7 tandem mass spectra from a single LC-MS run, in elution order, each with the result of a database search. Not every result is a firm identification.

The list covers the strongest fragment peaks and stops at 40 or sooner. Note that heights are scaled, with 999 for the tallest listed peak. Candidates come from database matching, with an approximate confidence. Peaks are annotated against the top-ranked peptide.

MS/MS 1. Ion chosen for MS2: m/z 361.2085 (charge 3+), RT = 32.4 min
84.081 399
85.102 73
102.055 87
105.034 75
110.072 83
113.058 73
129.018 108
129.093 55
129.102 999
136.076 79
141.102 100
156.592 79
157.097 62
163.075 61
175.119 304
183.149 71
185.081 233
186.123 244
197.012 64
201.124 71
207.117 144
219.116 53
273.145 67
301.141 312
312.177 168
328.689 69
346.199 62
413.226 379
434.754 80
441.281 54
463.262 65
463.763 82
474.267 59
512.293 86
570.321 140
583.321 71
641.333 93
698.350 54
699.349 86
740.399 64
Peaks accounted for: 175.119: y1+ +R, 312.177: y2+ +H, 156.592: y2++, 413.226: y3+ +T, 207.117: y3++, 512.293: y4+ +V, 641.333: y5+ +E, 740.399: y6+ +V, 463.262: y7++ +K(cam), 157.097: b2+ +GV, 441.281: b4+ +K(cam)V, 570.321: b5+ +E, 129.102: a2+, 201.124: internal VT, 102.055: immonium E, 110.072: immonium H
Sequences that fit:
1) GVK(cam)VEVTHR, 75%

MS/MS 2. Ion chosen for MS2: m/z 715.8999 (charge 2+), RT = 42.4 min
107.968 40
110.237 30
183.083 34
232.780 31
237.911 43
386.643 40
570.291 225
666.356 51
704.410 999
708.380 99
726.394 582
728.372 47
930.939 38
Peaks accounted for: nothing assigned
Sequences that fit: unidentified

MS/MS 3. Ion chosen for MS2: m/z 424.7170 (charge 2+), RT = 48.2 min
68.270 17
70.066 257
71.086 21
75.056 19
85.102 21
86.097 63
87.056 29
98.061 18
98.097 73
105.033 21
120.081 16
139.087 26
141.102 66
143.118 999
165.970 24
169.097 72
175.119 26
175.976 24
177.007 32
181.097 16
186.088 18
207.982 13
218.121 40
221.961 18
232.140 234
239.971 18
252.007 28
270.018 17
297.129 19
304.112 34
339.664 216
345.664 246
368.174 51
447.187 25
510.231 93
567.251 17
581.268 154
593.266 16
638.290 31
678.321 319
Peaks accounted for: 175.119: y1+ +R, 232.140: y2+ +G, 510.231: y4+ +YD, 581.268: y5+ +A, 678.321: y6+ +P, 339.664: y6++, 143.118: a1+, 141.102: internal PA-CO, 169.097: internal PA, 447.187: internal PAYD, 70.066: immonium P, 86.097: immonium L/I
Sequences that fit:
1) (cam)-LPAYDGR, 30%

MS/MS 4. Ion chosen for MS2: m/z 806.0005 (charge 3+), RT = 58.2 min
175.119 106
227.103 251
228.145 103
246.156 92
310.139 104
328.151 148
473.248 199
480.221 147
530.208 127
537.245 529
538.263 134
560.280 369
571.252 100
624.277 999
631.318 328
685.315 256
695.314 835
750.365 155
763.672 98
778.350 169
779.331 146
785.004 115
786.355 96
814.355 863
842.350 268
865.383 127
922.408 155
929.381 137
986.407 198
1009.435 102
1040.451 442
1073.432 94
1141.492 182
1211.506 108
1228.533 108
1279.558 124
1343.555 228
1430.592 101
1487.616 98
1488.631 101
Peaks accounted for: 175.119: y1+ +R, 246.156: y2+ +A, 842.350: y8+, 929.381: y9+ +S, 986.407: y10+ +G, 1073.432: y11+ +S, 228.145: b2+ +AR, 685.315: b5+ +FYM(ox), 814.355: b6+ +E, 1040.451: b8+ +PE, 1141.492: b9+ +T, 571.252: b9++, 1228.533: b10+ +S, 1343.555: b11+ +D, 1430.592: b12+ +S, 1487.616: b13+ +G, 1211.506: b10-NH3+, 1279.558: b11-CH4SO+, 786.355: a6+, 310.139: internal PET-H2O, 328.151: internal PET, 530.208: internal PETSD, 1488.631: b13+ iso1
Sequences that fit:
1) ARFYM(ox)EPETSDSGSMASGSM(diox)AR, 40%
2) ARFYM(ox)EPETSDSGSM(diox)ASGSMAR, 40%

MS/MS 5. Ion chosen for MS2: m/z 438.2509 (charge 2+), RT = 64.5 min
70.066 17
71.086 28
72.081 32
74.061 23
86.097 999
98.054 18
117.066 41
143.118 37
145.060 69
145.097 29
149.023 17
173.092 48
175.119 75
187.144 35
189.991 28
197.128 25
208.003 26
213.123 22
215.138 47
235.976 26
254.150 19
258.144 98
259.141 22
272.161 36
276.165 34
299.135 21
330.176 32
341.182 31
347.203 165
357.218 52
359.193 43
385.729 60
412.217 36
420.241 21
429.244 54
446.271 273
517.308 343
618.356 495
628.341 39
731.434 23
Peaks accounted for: 175.119: y1+ +R, 276.165: y2+ +T, 347.203: y3+ +A, 446.271: y4+ +V, 517.308: y5+ +A, 618.356: y6+ +T, 731.434: y7+ +L, 145.060: b2+ +SG, 258.144: b3+ +L, 359.193: b4+ +T, 259.141: y2-NH3+, 330.176: y3-NH3+, 357.218: y7-H2O++, 385.729: y8-H2O++, 341.182: b4-H2O+, 412.217: b5-H2O+, 117.066: a2+, 429.244: prec-H2O++, 145.097: internal TA-CO, 173.092: internal TA, 187.144: internal LT-CO, 197.128: internal LT-H2O, 215.138: internal LT, 254.150: internal GLT-H2O, 272.161: internal GLT, 72.081: immonium V, 74.061: immonium T, 86.097: immonium L/I
Sequences that fit:
1) SGLTAVATR, 99%
Calculated mass: 874.4872 Da
Explained intensity: 91%
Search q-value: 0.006

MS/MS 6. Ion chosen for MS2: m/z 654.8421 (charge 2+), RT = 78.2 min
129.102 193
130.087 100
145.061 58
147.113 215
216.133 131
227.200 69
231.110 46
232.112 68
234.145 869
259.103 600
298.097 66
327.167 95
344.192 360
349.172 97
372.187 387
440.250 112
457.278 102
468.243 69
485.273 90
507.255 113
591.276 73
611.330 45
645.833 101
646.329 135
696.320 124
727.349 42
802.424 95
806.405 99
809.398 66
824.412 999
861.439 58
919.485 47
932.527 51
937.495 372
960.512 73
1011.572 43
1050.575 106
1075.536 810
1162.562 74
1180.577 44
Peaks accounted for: nothing assigned
Sequences that fit: none found

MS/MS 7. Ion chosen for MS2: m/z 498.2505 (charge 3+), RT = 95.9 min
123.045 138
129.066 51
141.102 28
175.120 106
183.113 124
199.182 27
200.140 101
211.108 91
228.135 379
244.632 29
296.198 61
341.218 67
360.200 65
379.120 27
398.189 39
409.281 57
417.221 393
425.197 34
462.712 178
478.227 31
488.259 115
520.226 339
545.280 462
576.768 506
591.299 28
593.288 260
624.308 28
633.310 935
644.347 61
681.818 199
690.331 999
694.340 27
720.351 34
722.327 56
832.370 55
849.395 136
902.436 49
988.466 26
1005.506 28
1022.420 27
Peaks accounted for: 175.120: y1+ +R, 360.200: y3+ +GQ, 417.221: y4+ +G, 488.259: y5+ +A, 244.632: y5++, 545.280: y6+ +G, 644.347: y7+ +V, 462.712: y9++ +E(na)E, 520.226: y10++ +D, 576.768: y11++ +L, 633.310: y12++ +L, 690.331: y13++ +N, 228.135: b2+ +IN, 341.218: b3+ +L, 720.351: b6+ +LDE(na), 849.395: b7+ +E, 1022.420: y10-NH3+, 624.308: y12-H2O++, 681.818: y13-NH3++, 211.108: b2-NH3+, 832.370: b7-NH3+, 988.466: b9-NH3+, 200.140: a2+, 129.066: internal GA
Sequences that fit:
1) INLLDEEVGAGGQR + a sodium ion in place of a proton (+21.982 Da) (site open), 90%

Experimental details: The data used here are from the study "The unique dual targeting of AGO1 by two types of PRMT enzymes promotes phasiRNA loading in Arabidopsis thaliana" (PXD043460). Sample: Arabidopsis thaliana. Sample conditions: extract: in-gel trypsin digest. The digesting enzyme was trypsin. The instrument used was Q Exactive.